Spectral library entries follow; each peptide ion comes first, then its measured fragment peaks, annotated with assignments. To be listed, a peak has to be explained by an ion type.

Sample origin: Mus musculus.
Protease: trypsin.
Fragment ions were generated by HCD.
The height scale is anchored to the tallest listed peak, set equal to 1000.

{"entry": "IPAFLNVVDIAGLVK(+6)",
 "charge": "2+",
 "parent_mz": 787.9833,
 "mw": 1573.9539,
 "peakList": {"120.081": [406, "F immonium"], "135.122": [148, "y1-H2O+"], "141.102": [467, "internal-PA-CO"], "153.133": [313, "y1+"], "169.097": [767, "internal-PA"], "183.149": [398, "a2+"], "200.138": [70, "internal-LN-CO"], "211.144": [554, "b2+"], "214.119": [59, "internal-NV"], "228.134": [73, "internal-LN"], "233.164": [96, "internal-FL-CO"], "242.150": [71, "internal-IAG"], "252.201": [319, "y2+"], "261.158": [124, "internal-FL"], "282.180": [370, "b3+"], "316.165": [1000, "internal-PAF"], "375.202": [75, "internal-FLN"], "401.254": [545, "a4+"], "422.306": [290, "y4+"], "429.249": [510, "b4+"], "493.343": [329, "y5+"], "543.289": [111, "internal-PAFLN"], "606.427": [310, "y6+"], "642.360": [266, "internal-PAFLNV"], "721.451": [335, "y7+"], "731.439": [481, "y14++"], "755.440": [96, "b7+"], "820.523": [671, "y8+"], "919.591": [256, "y9+"], "969.538": [118, "b9+"], "1033.634": [820, "y10+"], "1146.718": [590, "y11+"], "1293.789": [289, "y12+"], "1364.825": [286, "y13+"]}}
Chance of being right: 99%

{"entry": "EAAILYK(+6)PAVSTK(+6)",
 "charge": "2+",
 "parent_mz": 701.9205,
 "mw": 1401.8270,
 "peakList": {"102.055": [65, "a1+"], "135.122": [623, "y1-H2O+"], "136.076": [95, "Y immonium"], "136.106": [123, "y1-NH3+"], "153.133": [228, "y1+"], "157.133": [170, "internal-AI-CO"], "169.097": [70, "internal-PA"], "171.113": [99, "internal-AV"], "173.092": [222, "a2+"], "183.076": [143, "b2-H2O+"], "185.128": [130, "internal-AI"], "199.180": [104, "internal-IL-CO"], "201.087": [376, "b2+"], "227.175": [95, "internal-IL"], "254.113": [229, "b3-H2O+"], "254.180": [154, "y2+"], "256.165": [76, "internal-AAI"], "268.165": [99, "internal-PAV"], "272.124": [1000, "b3+"], "298.186": [117, "internal-YK(+6)"], "298.212": [74, "internal-AIL"], "341.212": [256, "y3+"], "355.197": [58, "internal-PAVS"], "357.213": [245, "a4+"], "367.197": [217, "b4-H2O+"], "385.207": [347, "b4+"], "402.281": [108, "internal-K(+6)PAV"], "440.281": [105, "y4+"], "498.291": [94, "b5+"], "509.821": [136, "y9++"], "566.363": [149, "y10++"], "590.360": [79, "y6-H2O+"], "601.881": [125, "y11++"], "608.370": [942, "y6+"], "692.917": [78, "precursor-H2O++"], "742.486": [392, "y7+"], "905.549": [612, "y8+"], "1018.632": [561, "y9+"], "1131.719": [132, "y10+"]}}
Chance of being right: 99%

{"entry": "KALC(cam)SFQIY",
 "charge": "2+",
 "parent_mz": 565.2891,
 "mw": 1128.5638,
 "peakList": {"101.071": [275, "Q immonium"], "120.081": [681, "F immonium"], "133.043": [32, "C(cam) immonium"], "136.076": [752, "Y immonium"], "182.081": [1000, "y1+"], "200.139": [28, "b2+"], "207.112": [77, "internal-SF-CO"], "235.107": [65, "internal-SF"], "276.134": [93, "internal-FQ"], "295.165": [227, "y2+"], "295.212": [53, "b3-H2O+"], "313.223": [96, "b3+"], "363.166": [31, "internal-SFQ"], "395.138": [29, "internal-C(cam)SF"], "473.254": [84, "b4+"], "523.197": [104, "internal-C(cam)SFQ"], "542.274": [150, "b5-H2O+"], "560.285": [288, "b5+"], "689.341": [75, "b6-H2O+"], "707.355": [313, "b6+"], "807.418": [63, "a7+"], "817.399": [99, "b7-H2O+"], "818.388": [180, "b7-NH3+"], "835.412": [571, "b7+"], "920.504": [62, "a8+"], "948.495": [134, "b8+"]}}
Chance of being right: 99%

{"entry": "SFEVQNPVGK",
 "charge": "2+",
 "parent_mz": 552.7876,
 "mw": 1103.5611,
 "peakList": {"101.071": [35, "Q immonium"], "102.055": [31, "E immonium"], "120.081": [168, "F immonium"], "129.102": [79, "y1-H2O+"], "130.086": [16, "y1-NH3+"], "147.113": [27, "y1+"], "169.133": [32, "internal-PV-CO"], "186.123": [20, "y2-H2O+"], "187.108": [32, "y2-NH3+"], "197.128": [26, "internal-PV"], "204.134": [167, "y2+"], "207.113": [1000, "a2+"], "212.103": [24, "internal-NP"], "228.134": [18, "internal-VQ"], "235.107": [285, "b2+"], "243.108": [37, "internal-QN"], "249.123": [34, "internal-FE-CO"], "277.118": [35, "internal-FE"], "311.171": [42, "internal-NPV"], "346.139": [11, "b3-H2O+"], "364.149": [125, "b3+"], "382.245": [34, "y4-H2O+"], "400.255": [309, "y4+"], "439.229": [11, "internal-VQNP"], "471.220": [23, "internal-EVQN"], "497.272": [27, "y5-NH3+"], "514.299": [120, "y5+"], "625.330": [85, "y6-NH3+"], "642.356": [92, "y6+"], "741.424": [147, "y7+"], "852.456": [36, "y8-H2O+"], "870.466": [192, "y8+"]}}
Chance of being right: 99%